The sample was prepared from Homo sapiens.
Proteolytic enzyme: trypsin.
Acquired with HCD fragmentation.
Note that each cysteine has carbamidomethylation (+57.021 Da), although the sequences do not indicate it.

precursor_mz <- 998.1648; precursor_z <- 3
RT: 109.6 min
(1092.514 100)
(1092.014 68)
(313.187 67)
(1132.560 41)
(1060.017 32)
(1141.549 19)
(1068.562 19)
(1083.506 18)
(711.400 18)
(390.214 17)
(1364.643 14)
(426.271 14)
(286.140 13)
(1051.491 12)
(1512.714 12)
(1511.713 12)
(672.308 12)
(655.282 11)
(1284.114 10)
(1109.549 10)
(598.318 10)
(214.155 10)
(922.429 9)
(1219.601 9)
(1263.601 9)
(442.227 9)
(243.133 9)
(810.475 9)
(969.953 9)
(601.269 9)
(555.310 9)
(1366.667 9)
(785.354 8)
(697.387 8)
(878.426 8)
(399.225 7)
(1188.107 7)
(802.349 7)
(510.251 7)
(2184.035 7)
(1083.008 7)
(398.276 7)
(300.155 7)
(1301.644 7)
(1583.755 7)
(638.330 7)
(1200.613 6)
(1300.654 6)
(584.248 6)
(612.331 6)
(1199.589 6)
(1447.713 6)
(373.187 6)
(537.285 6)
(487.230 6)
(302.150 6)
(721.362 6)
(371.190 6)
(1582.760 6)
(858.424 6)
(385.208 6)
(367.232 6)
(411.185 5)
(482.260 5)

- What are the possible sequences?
  LAQIEGVVPFGANNAFTMPLHM[Oxidation]TFWGK (0.99)

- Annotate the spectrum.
  - 390.214: y3
- 537.285: y4
- 638.330: y5
- 785.354: y6
- 922.429: y7
- 1132.560: y9
- 1263.601: y10
- 1364.643: y11
- 1511.713: y12
- 1582.760: y13
- 969.953: y17++
- 1092.014: y19++
- 1141.549: y20++
- 1219.601: y22++
- 1284.114: y23++
- 313.187: b3
- 426.271: b4
- 555.310: b5
- 612.331: b6
- 711.400: b7
- 810.475: b8
- 373.187: y3-NH3
- 721.362: y6-CH4SO
- 858.424: y7-CH4SO
- 1068.562: y9-CH4SO
- 1300.654: y11-CH4SO
- 1447.713: y12-CH4SO
- 1060.017: y19-CH4SO++
- 1083.008: y19-H2O++
- 1083.506: y19-NH3++
- 1109.549: y20-CH4SO++
- 398.276: a4
- 243.133: IE internal
- 286.140: EGV internal
- 300.155: IEG internal
- 302.150: PFG internal
- 371.190: QIE internal
- 385.208: EGVV internal
- 399.225: IEGV internal
- 442.227: AQIE internal
- 487.230: PFGAN internal
- 601.269: PFGANN internal
- 1092.514: y19++ isotope
- 1512.714: y12 isotope
- 1583.755: y13 isotope

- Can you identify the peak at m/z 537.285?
  It is y4 at m/z 537.285: the last 4 residues (FWGK), charge 1+.

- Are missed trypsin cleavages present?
  It has none.

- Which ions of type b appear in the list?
  b3, b4, b5, b6, b7 and b8.

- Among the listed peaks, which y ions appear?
  y3, y4, y5, y6, y7, y9, y10, y11, y12, y13, y17, y19, y20, y22 and y23.